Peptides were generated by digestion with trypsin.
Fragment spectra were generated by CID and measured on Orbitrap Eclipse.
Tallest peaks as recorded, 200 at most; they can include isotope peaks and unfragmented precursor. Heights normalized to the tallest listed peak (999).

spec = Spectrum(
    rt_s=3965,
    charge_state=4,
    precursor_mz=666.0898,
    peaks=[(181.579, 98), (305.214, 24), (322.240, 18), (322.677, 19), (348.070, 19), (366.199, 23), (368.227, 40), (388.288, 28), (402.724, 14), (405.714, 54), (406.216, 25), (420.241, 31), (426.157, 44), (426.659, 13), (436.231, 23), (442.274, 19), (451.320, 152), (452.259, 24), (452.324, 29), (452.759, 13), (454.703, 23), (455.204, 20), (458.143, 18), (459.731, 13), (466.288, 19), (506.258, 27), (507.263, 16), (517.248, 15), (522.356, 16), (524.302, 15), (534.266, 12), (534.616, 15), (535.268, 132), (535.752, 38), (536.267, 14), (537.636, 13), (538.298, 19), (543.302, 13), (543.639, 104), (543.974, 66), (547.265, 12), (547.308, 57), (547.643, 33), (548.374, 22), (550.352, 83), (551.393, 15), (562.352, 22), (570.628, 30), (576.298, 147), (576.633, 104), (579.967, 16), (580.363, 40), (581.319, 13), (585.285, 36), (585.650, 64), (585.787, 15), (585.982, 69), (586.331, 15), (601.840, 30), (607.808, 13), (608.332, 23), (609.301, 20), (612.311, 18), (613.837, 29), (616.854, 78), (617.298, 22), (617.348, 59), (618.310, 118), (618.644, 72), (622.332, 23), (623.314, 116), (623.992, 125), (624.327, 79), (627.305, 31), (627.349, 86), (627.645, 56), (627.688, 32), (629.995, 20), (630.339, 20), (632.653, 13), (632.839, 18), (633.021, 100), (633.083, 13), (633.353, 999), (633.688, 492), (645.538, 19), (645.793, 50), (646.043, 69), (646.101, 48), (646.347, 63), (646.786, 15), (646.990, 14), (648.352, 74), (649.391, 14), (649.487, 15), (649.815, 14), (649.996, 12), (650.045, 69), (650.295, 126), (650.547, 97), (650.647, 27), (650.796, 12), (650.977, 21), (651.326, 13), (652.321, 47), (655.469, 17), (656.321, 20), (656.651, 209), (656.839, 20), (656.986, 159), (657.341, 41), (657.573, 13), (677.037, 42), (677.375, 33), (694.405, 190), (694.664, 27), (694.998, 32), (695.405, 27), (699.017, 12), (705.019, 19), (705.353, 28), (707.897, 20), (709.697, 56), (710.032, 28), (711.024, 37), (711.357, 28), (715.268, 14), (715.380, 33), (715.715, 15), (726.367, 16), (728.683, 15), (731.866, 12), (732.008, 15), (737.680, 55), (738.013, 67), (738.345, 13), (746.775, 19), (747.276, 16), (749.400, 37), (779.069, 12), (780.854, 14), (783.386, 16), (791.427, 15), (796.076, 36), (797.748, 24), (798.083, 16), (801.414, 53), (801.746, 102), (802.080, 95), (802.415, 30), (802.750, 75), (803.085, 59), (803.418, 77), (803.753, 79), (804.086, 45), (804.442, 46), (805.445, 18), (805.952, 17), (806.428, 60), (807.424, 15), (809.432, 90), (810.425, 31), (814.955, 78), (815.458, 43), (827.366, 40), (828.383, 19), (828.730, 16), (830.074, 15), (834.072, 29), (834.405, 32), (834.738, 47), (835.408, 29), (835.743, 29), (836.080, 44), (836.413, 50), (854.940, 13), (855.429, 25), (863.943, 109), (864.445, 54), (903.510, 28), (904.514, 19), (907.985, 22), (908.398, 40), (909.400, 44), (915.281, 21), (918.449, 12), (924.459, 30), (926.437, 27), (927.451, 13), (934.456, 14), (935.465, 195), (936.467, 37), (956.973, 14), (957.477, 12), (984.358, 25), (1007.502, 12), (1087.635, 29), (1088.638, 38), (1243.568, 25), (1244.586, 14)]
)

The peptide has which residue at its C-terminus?
K = lysine.

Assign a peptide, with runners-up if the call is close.
(+304.21)-DDITGEPLIRRS(+79.97)DDNEK(+304.21), 0.99

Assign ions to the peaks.
451.320: y1, 580.363: y2, 694.405: y3, 809.432: y4, 924.459: y5, 506.258: y9³⁺, 863.943: y11²⁺, 576.298: y11³⁺, 956.973: y13²⁺, 1007.502: y14²⁺, 709.697: y15³⁺, 420.241: b1, 535.268: b2, 648.352: b3, 749.400: b4, 806.428: b5, 935.465: b6, 707.897: b10²⁺, 524.302: b11³⁺, 579.967: b12³⁺, 618.310: b13³⁺, 656.651: b14³⁺, 694.664: b15³⁺, 737.680: b16³⁺, 562.352: y2-H2O, 791.427: y4-H2O, 814.955: y11-H3PO4²⁺, 854.940: y11-H2O²⁺, 855.429: y11-NH3²⁺, 907.985: y13-H3PO4²⁺, 630.339: b3-H2O, 918.449: b13-NH3²⁺, 305.214: tag ion, 452.324: y1+i, 536.267: b2+i, 576.633: y11³⁺+i, 618.644: b13³⁺+i, 656.986: b14³⁺+i, 694.998: b15³⁺+i, 695.405: y3+i, 710.032: y15³⁺+i, 738.013: b16³⁺+i, 738.345: b16³⁺+2i, 815.458: y11-H3PO4²⁺+i, 864.445: y11²⁺+i, 936.467: b6+i, 957.477: y13²⁺+i

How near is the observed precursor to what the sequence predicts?
Using the theoretical m/z of 666.0899, one obtains an error of -0.1 ppm.

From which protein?
Adenylate kinase 2, mitochondrial (Ak2, Q9WTP6), residues 165 to 181.

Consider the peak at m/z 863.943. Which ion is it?
m/z 863.943 = y11²⁺; the last 11 residues (PLIRRSDDNEK), charge 2+.